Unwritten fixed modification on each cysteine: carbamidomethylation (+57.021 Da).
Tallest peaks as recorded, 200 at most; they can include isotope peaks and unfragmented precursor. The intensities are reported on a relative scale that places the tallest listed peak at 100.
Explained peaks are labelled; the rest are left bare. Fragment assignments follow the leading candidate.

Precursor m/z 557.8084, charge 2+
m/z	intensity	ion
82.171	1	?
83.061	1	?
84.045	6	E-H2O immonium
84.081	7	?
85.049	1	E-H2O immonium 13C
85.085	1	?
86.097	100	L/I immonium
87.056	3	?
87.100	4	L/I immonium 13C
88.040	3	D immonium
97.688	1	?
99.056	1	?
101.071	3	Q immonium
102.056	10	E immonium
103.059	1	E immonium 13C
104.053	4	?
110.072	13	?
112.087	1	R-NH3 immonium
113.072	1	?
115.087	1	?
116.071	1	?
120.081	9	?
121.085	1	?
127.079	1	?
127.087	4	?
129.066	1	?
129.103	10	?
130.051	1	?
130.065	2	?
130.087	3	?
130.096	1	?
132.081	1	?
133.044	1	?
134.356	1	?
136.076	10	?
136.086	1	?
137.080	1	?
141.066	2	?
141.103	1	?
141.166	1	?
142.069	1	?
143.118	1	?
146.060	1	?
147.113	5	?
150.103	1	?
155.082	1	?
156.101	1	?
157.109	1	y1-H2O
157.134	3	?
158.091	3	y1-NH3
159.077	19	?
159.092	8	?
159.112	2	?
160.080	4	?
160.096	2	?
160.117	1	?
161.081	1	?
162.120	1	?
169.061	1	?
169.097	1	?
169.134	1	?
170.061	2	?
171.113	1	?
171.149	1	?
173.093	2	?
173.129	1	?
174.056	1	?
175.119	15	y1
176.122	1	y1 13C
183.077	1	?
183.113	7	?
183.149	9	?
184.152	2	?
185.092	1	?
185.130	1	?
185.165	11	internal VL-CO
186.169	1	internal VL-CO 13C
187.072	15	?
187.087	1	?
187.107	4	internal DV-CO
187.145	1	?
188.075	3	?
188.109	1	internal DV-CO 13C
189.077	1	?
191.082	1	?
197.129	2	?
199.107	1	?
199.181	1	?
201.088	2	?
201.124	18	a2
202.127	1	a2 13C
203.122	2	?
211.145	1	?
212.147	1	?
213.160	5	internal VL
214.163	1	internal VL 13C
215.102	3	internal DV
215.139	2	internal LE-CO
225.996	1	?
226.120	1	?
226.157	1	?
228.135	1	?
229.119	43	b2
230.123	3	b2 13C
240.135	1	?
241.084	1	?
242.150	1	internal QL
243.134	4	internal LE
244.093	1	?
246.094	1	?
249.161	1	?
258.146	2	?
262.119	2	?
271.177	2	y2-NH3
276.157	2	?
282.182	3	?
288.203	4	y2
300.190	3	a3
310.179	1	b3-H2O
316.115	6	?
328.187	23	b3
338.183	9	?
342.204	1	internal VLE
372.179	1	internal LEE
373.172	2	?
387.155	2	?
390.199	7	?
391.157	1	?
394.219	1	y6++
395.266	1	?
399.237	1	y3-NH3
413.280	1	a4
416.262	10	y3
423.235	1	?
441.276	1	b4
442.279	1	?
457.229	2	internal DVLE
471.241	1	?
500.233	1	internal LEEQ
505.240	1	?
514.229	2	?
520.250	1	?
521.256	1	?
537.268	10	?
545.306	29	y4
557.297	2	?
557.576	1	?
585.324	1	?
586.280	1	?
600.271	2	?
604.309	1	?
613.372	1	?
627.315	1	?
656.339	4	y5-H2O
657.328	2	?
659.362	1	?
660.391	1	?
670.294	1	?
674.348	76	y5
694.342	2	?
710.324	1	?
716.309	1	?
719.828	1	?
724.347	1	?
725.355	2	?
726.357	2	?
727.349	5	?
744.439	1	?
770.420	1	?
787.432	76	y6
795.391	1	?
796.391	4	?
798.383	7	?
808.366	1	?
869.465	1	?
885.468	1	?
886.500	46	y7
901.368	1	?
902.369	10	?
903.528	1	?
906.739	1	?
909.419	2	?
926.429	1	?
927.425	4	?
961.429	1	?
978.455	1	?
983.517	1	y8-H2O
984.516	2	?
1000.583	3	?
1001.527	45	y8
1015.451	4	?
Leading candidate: LDVLEEQLR
ID confidence: low
Next best: IDVLEEQLR - low
The I/L forms fit the peaks equally well.
Measured neutral mass: 1113.602 Da

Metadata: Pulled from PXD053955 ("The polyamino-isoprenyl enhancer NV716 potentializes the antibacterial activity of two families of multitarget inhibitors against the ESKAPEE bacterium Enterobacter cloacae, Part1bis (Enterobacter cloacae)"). This sample is of Enterobacter cloacae origin. Experimental condition: strain: ATCC 23355; material: cell lysate; extract: streptavidin enrichment of click-labelled proteins. The sample was digested using trypsin. The instrument was Q Exactive Plus. Processing: isotope clusters collapsed and converted to charge 1; other peaks left as measured.